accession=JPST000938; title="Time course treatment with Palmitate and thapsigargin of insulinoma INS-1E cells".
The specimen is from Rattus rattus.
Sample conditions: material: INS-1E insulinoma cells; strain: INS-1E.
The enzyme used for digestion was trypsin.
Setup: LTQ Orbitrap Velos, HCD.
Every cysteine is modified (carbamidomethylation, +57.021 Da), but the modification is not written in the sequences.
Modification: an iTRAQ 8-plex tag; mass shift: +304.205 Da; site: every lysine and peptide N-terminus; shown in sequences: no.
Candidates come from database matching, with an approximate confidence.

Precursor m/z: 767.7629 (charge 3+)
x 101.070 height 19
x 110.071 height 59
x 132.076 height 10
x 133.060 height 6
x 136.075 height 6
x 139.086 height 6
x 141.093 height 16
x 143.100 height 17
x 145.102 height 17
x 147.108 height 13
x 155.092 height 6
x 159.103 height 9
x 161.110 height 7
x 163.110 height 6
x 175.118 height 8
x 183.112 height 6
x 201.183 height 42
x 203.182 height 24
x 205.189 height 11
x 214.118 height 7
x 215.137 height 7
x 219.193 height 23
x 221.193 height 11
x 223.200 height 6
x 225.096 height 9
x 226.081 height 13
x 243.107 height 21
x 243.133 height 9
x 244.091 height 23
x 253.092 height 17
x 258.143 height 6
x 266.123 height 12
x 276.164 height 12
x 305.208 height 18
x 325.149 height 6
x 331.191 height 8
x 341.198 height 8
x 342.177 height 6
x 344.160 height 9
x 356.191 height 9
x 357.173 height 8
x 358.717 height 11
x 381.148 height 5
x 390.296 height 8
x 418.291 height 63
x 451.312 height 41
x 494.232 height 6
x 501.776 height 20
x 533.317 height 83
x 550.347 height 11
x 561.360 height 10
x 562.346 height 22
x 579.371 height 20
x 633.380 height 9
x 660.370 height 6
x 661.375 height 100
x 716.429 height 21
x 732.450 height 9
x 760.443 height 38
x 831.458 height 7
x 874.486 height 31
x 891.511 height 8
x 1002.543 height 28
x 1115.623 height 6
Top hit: IDQVNQLLELDHQK
P(correct): 0.90
Chemical formula: C87[13C]14H169N27[15N]2O31; Matched intensity: 67%; Cleavages seen: 11 of 13; Protein match: COP9 signalosome complex subunit 2 (Cops2, P61203); Location: 402-415; Observed mass: 2300.267 Da
Annotation: 101.070 -> immonium Q, 110.071 -> immonium H, 214.118 -> internal VN, 215.137 -> internal LE-CO, 225.096 -> internal DH-CO, 243.107 -> internal NQ, 243.133 -> internal LE, 244.091 -> internal DQ, 253.092 -> internal DH, 266.123 -> internal HQ, 305.208 -> tag ion, 342.177 -> internal QVN, 356.191 -> internal NQL, 358.717 -> y3++, 381.148 -> internal DHQ, 390.296 -> a1, 418.291 -> b1, 451.312 -> y1, 494.232 -> internal LDHQ, 533.317 -> b2, 561.360 -> y2-H2O, 562.346 -> y2-NH3, 579.371 -> y2, 633.380 -> a3, 661.375 -> b3, 716.429 -> y3, 732.450 -> a4, 760.443 -> b4, 831.458 -> y4, 874.486 -> b5, 1002.543 -> b6, 1115.623 -> b7